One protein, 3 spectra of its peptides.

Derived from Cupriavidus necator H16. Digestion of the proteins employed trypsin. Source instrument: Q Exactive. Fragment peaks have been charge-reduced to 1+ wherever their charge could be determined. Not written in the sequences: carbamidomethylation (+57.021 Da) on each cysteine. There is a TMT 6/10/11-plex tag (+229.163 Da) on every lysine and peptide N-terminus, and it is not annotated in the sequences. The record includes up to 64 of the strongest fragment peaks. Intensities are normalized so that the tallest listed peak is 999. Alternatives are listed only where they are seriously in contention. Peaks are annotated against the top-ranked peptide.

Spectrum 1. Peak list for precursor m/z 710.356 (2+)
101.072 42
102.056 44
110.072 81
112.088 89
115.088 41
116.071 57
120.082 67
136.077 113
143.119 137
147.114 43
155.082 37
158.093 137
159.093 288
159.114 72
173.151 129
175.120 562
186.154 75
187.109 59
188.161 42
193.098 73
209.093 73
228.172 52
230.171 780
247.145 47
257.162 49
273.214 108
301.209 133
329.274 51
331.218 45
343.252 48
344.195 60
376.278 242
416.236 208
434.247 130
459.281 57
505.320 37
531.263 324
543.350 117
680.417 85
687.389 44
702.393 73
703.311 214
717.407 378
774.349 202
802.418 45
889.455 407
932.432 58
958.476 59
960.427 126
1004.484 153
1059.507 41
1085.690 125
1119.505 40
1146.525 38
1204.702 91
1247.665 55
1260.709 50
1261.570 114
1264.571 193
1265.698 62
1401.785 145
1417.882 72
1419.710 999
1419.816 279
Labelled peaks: 112.088 R-NH3 immonium; 158.093 y1-NH3+; 159.093 W immonium; 175.120 y1+; 230.171 tag ion; 257.162 y2-NH3+; 273.214 a1+; 301.209 b1+; 344.195 y3-NH3+; 416.236 b2+; 531.263 b3+; 703.311 b5+; 717.407 y6+; 774.349 b6+; 889.455 y8+; 932.432 a7+; 960.427 b7+; 1004.484 y9+; 1059.507 b8+; 1119.505 y10+; 1146.525 b9+; 1419.710 precursor+
ID: ADN[Deamidated]GDAWVSVR [99%]

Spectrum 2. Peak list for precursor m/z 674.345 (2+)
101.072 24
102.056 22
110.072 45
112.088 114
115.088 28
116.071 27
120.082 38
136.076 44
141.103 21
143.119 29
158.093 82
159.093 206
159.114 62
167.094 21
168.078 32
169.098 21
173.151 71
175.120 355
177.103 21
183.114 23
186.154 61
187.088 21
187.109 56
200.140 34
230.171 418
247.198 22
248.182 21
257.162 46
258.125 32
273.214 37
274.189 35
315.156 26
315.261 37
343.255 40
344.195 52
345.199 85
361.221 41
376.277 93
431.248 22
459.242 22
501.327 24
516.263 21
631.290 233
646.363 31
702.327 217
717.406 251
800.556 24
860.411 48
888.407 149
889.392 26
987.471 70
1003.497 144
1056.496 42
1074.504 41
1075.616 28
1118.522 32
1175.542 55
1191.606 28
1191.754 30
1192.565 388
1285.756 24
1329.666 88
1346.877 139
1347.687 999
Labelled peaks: 112.088 R-NH3 immonium; 158.093 y1-NH3+; 159.093 W immonium; 175.120 y1+; 230.171 tag ion; 257.162 y2-NH3+; 274.189 y2+; 344.195 y3-NH3+; 345.199 b1+; 361.221 y3+; 431.248 a2+; 459.242 b2+; 516.263 b3+; 631.290 b4+; 646.363 y5+; 702.327 b5+; 717.406 y6+; 860.411 a6+; 888.407 b6+; 987.471 b7+; 1003.497 y9+; 1056.496 b8-H2O+; 1074.504 b8+; 1347.687 precursor+
ID: DNGDAWVSVR [99%]

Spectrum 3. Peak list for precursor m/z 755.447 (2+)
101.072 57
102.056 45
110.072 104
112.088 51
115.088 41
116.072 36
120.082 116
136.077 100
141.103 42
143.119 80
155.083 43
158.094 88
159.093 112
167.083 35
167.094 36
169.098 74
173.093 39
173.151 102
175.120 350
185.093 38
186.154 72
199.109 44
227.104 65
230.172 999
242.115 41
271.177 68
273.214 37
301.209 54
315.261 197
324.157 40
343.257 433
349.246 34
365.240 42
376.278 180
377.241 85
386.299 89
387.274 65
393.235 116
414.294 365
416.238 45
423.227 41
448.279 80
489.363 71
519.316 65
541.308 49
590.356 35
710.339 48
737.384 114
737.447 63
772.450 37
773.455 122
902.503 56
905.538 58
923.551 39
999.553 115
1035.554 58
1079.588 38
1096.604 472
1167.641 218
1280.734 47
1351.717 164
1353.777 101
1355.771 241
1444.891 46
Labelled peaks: 102.056 E immonium; 112.088 R-NH3 immonium; 141.103 internal AP-CO; 158.094 y1-NH3+; 169.098 internal AP; 175.120 y1+; 199.109 internal PQ[Deamidated]-CO; 227.104 internal PQ[Deamidated]; 230.172 tag ion; 271.177 y2-NH3+; 315.261 a1+; 324.157 internal PPQ[Deamidated]; 343.257 b1+; 386.299 a2+; 387.274 y3+; 414.294 b2+; 423.227 internal PPQ[Deamidated]V; 737.447 b5+; 773.455 y7+; 902.503 y8+; 905.538 b7-H2O+; 923.551 b7+; 999.553 y9+; 1079.588 y10-NH3+; 1096.604 y10+; 1167.641 y11+
ID: LAPPQ[Deamidated]VSAEVLR [99%]

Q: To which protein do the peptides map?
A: Chaperone protein DnaK (dnaK, Q0K757).

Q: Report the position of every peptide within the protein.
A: ADNGDAWVSVR (96-106), DNGDAWVSVR (97-106), LAPPQVSAEVLR (110-121).

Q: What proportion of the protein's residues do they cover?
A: Coverage: 23 of 650 residues, 4%.